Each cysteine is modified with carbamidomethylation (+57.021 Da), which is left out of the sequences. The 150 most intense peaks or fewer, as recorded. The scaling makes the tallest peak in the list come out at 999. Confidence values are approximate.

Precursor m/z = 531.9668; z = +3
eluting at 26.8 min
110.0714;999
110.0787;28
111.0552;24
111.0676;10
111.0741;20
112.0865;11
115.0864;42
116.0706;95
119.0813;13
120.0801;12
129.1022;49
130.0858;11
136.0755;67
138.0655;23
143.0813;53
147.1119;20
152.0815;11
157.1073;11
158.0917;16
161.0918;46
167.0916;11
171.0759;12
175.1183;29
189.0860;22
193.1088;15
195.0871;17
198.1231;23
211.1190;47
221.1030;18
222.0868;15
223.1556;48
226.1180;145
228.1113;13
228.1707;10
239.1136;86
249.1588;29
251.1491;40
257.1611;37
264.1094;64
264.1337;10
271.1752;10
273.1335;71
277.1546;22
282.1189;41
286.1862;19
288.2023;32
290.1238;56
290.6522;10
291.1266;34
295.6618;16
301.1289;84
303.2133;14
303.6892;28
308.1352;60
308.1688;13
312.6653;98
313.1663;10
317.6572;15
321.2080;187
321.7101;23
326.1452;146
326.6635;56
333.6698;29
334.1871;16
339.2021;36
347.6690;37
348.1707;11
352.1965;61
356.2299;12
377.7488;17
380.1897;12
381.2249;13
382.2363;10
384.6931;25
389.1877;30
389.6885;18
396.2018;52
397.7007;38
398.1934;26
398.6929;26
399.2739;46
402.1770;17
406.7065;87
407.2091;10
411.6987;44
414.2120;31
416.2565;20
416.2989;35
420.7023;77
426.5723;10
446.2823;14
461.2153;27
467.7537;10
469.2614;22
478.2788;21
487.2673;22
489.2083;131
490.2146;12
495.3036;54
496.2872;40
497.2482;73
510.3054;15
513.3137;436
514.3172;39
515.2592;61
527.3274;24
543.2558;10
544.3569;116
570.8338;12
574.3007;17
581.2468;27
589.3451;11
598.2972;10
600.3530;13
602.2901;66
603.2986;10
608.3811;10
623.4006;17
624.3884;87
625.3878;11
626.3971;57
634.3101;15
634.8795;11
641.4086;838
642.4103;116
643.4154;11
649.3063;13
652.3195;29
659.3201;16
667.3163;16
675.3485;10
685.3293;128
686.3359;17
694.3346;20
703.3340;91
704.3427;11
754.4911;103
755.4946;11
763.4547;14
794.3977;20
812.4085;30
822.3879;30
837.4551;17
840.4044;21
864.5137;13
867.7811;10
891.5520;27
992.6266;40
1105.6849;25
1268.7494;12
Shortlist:
* STHYLTHLPQIRK: high, 99%
Mods: none
Error: -0.1 ppm
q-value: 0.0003
Protein match: Matrix extracellular phosphoglycoprotein (Mepe, Q9ES02)
Position in protein: 141-153
Precursor neutral mass: 1592.879 Da
Peak assignments: [(147.1119, "y_1"), (303.2133, "y_2"), (416.2989, "y_3"), (544.3569, "y_4"), (641.4086, "y_5"), (321.2080, "y_5^2+"), (754.4911, "y_6"), (377.7488, "y_6^2+"), (891.5520, "y_7"), (446.2823, "y_7^2+"), (1105.6849, "y_9"), (1268.7494, "y_10"), (634.8795, "y_10^2+"), (189.0860, "b_2"), (326.1452, "b_3"), (489.2083, "b_4"), (602.2901, "b_5"), (703.3340, "b_6"), (840.4044, "b_7"), (420.7023, "b_7^2+"), (129.1022, "y_1-18"), (130.0858, "y_1-17"), (286.1862, "y_2-17"), (399.2739, "y_3-17"), (527.3274, "y_4-17"), (624.3884, "y_5-17"), (171.0759, "b_2-18"), (308.1352, "b_3-18"), (685.3293, "b_6-18"), (822.3879, "b_7-18"), (411.6987, "b_7-18^2+"), (161.0918, "a_2"), (461.2153, "a_4"), (574.3007, "a_5"), (675.3485, "a_6"), (812.4085, "a_7"), (198.1231, "internal PQ-28"), (211.1190, "internal TH-28"), (221.1030, "internal TH-18"), (223.1556, "internal HL-28"), (226.1180, "internal PQ"), (239.1136, "internal TH"), (249.1588, "internal YL-28"), (251.1491, "internal HL"), (273.1335, "internal HY-28"), (277.1546, "internal YL"), (301.1289, "internal HY"), (334.1871, "internal LTH-18"), (339.2021, "internal LPQ"), (352.1965, "internal LTH"), (402.1770, "internal THY"), (414.2120, "internal HYL"), (495.3036, "internal PQIR"), (515.2592, "internal THYL"), (110.0714, "immonium H"), (112.0865, "immonium R-17"), (136.0755, "immonium Y"), (321.7101, "y_5^2+ isotope"), (490.2146, "b_4 isotope"), (603.2986, "b_5 isotope"), (625.3878, "y_5-17 isotope"), (642.4103, "y_5 isotope"), (643.4154, "y_5 2nd isotope"), (686.3359, "b_6-18 isotope"), (704.3427, "b_6 isotope"), (755.4946, "y_6 isotope")]

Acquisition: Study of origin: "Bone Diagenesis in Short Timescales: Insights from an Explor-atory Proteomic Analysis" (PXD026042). Sample organism: Rattus rattus. Exploratory bottom-up proteomics of rat limb bones to see how post-mortem conditions affect bone protein decay over short forensic timescales. Whole carcasses and excised fleshed limbs were exposed on a plastic surface, and defleshed bones were buried in soil. Samples were retrieved at intervals over 28 weeks, with 0-week controls. Sample details: material: limb bone; extract: acid-insoluble guanidine hydrochloride extract. Protease: trypsin. Instrument | Q Exactive HF.